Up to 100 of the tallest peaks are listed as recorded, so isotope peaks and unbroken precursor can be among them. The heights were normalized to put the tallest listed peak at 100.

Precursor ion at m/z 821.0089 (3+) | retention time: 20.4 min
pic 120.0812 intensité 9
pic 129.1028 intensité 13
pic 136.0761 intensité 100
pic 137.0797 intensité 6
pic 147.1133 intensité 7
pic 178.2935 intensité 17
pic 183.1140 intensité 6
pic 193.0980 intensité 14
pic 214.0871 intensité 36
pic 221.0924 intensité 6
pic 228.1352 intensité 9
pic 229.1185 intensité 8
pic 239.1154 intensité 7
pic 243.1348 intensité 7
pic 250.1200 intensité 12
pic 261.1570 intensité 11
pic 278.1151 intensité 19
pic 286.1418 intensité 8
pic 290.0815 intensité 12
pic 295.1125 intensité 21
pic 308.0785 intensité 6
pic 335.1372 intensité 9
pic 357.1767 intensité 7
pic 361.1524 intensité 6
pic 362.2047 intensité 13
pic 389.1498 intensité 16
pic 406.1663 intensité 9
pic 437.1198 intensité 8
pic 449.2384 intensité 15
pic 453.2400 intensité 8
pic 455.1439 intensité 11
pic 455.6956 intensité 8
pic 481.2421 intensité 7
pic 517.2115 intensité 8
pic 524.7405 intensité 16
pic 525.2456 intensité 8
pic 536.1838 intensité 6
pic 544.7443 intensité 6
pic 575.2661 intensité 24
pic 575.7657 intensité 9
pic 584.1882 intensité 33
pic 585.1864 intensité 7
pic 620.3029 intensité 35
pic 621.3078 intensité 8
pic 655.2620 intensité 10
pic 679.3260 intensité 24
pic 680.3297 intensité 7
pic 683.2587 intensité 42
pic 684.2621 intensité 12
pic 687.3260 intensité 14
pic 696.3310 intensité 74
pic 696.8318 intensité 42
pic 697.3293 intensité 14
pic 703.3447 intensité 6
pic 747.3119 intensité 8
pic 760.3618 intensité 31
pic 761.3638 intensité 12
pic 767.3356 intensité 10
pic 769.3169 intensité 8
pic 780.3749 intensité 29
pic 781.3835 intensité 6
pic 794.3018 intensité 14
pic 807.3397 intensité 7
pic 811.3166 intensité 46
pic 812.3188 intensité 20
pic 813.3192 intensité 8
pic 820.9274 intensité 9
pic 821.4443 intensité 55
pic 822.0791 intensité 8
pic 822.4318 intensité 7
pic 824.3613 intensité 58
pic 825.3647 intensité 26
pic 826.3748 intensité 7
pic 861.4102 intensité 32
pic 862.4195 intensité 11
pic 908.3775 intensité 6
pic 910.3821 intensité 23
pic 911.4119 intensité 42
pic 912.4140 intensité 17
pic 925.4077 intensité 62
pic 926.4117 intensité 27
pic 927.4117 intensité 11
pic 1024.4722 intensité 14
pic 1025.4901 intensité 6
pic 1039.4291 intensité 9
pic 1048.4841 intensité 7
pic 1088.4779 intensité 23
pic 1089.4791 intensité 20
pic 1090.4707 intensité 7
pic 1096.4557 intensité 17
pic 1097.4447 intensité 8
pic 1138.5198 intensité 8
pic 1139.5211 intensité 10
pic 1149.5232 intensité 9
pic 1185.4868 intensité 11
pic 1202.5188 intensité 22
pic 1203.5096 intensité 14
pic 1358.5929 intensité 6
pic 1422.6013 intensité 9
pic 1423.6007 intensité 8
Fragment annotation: 147.11 = y1, 261.16 = y2, 362.20 = y3, 449.24 = y4, 620.30 = y6, 767.34 = y7, 824.36 = y8, 925.41 = y9, 1088.48 = y10, 544.74 = y10^2, 1202.52 = y11, 1422.60 = y13, 295.11 = b2, 455.14 = b3, 584.19 = b4, 683.26 = b5, 811.32 = b6, 910.38 = b7, 1039.43 = b8, 1096.46 = b9, 129.10 = y1-18, 703.34 = y7-64, 760.36 = y8-64, 807.34 = y8-17, 861.41 = y9-64, 908.38 = y9-17, 1024.47 = y10-64, 1138.52 = y11-64, 1185.49 = y11-17, 747.31 = b6-64, 655.26 = a5, 193.10 = GY-28 internal, 221.09 = GY internal, 228.14 = VQ internal, 229.12 = EV internal, 250.12 = YN-28 internal, 278.12 = YN internal, 286.14 = VEG internal, 290.08 = C[+57.0215]E internal, 335.14 = GYN internal, 357.18 = EVQ internal, 389.15 = C[+57.0215]EV internal, 437.12 = M[+15.9949]C[+57.0215]E internal, 517.21 = C[+57.0215]EVQ internal, 536.18 = M[+15.9949]C[+57.0215]EV internal, 120.08 = Imm-F, 136.08 = Imm-Y, 137.08 = Imm-Y 13C, 585.19 = b4 13C, 621.31 = y6 13C, 684.26 = b5 13C, 761.36 = y8-64 13C, 812.32 = b6 13C, 813.32 = b6 13C2, 825.36 = y8 13C, 826.37 = y8 13C2, 862.42 = y9-64 13C, 926.41 = y9 13C, 927.41 = y9 13C2, 1089.48 = y10 13C, 1139.52 = y11-64 13C, 1423.60 = y13 13C
Best hit: FM[+15.9949]C[+57.0215]EVQVEGYNYTGM[+15.9949]GNSTNK - 99%
Modified residues: oxidation on M2, carbamidomethylation on C3 and oxidation on M15
Error: +0.7 ppm
Matched intensity: 64%
Bonds covered: 18 of 20
From protein: ATP-dependent RNA helicase A (DHX9, Q08211)
Protein positions: 34-54
Precursor neutral mass: 2460.005 Da
Order taken from the database: F1-M2, G16-N17

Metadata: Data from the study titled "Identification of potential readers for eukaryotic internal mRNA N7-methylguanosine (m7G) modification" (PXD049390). The sample was prepared from Homo sapiens. Sample details: strain: HepG2; material: cell lysate; extract: biotinylated RNA probe streptavidin pull-down; fraction: gel band 02. Digested with trypsin. Tandem mass spectra were obtained on Orbitrap Fusion Lumos.